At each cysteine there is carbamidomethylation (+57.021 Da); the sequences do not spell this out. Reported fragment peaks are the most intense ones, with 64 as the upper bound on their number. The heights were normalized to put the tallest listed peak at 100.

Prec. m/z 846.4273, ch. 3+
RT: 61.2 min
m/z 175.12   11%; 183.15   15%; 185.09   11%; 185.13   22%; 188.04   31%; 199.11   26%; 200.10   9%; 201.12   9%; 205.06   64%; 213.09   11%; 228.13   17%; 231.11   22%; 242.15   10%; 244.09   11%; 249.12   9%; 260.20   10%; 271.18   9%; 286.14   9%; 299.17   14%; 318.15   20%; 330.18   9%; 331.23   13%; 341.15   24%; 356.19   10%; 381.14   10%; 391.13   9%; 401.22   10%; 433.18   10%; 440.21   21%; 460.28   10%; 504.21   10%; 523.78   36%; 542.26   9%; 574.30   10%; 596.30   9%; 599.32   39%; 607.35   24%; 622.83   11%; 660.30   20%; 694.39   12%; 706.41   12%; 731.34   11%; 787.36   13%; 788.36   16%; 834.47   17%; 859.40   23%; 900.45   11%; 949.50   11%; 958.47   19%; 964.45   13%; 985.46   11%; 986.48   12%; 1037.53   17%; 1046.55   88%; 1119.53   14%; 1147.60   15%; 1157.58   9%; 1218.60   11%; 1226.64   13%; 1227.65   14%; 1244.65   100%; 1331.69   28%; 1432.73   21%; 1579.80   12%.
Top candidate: GM[Oxidation]LDAGVAGAVFTSPTPDQVFEAIK
Chance of being right: 99%
Theoretical neutral mass: 2536.2519 Da; Precursor error: +3.2 ppm; Bond coverage: 21 of 24; Source protein: phosphoenolpyruvate--glycerone phosphotransferase (dhaK, F4LVR8); Location: 68-92; Protein's organism: Tepidanaerobacter acetatoxydans; Residues whose order the peaks leave open: G1-M2, G6-V7, I24-K25
Assigned peaks:
1244.65  y11
1046.55  y9
205.06  b2
523.78  y9++
1331.69  y12
199.11  int. PT
341.15  int. PDQ
607.35  y5
859.40  b10
185.13  int. AI
231.11  int. FT-H2O
440.21  b5-CH4SO
1432.73  y13
318.15  b3
660.30  b7
958.47  b11
834.47  y7
228.13  int. QV
788.36  b9
1147.60  y10
1227.65  y11-H2O isotope
299.17  int. AGVA
331.23  y3
1226.64  y11-H2O
1579.80  y14
706.41  y6
213.09  int. PD
622.83  y11++
185.09  int. SP
244.09  int. DQ
731.34  b8
949.50  y8
504.21  b5
260.20  y2
433.18  b4
460.28  y4
574.30  y10++
596.30  b7-CH4SO
286.14  int. TSP
200.10  int. AGA
249.12  int. FT

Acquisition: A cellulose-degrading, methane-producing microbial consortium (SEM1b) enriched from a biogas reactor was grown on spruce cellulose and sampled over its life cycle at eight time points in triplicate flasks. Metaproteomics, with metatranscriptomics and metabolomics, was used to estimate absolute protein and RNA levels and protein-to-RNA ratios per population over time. Sample details: organism: SEM1b microbial consortium (Ruminiclostridium thermocellum, Coprothermobacter proteolyticus, Methanothermobacter thermautotrophicus and others); material: cells from culture; medium: spruce cellulose medium; time: 23 h. Proteins were digested with trypsin. Fragmentation: HCD; instrument: Q Exactive.